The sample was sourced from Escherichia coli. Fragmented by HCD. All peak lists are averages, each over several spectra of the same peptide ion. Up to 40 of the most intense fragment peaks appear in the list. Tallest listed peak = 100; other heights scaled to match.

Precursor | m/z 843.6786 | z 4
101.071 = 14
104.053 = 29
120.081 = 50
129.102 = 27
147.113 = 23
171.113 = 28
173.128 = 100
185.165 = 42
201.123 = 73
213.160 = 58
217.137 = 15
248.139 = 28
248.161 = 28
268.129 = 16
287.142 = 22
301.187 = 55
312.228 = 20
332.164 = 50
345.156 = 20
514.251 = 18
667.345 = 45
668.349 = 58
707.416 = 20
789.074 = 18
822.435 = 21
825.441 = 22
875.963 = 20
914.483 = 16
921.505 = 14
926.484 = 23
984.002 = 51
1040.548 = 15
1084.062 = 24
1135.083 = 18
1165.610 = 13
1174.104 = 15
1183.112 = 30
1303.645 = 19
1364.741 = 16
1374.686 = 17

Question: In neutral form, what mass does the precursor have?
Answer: The neutral mass is 3370.685 Da, from (m/z − 1.00728) × 4.

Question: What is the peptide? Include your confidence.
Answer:
  SLMLGEAGFTPTSIDTTADVSLDKVDAGFAITK - 0.99

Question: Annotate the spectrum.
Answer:
| m/z | ion |
|---|---|
| 173.128 | a2 |
| 201.123 | b2 |
| 984.002 | y19^2 |
| 120.081 | imm. F |
| 332.164 | b3 |
| 1183.112 | y23^2 |
| 104.053 | imm. M |
| 171.113 | internal LG |
| 248.161 | y2 |
| 129.102 | y1-H2O |
| 1084.062 | y21^2 |
| 926.484 | y18^2 |
| 147.113 | y1 |
| 825.441 | y16^2 |
| 822.435 | y8 |
| 707.416 | y7 |
| 875.963 | y17^2 |
| 514.251 | internal PTSID |
| 789.074 | y23^3 |
| 1364.741 | y13 |
| 1040.548 | y20^2 |
| 1174.104 | y23-H2O^2 |
| 921.505 | y9 |

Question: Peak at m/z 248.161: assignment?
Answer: The signal at m/z 248.161 is annotated y2: the last 2 residues (TK), charge 1+.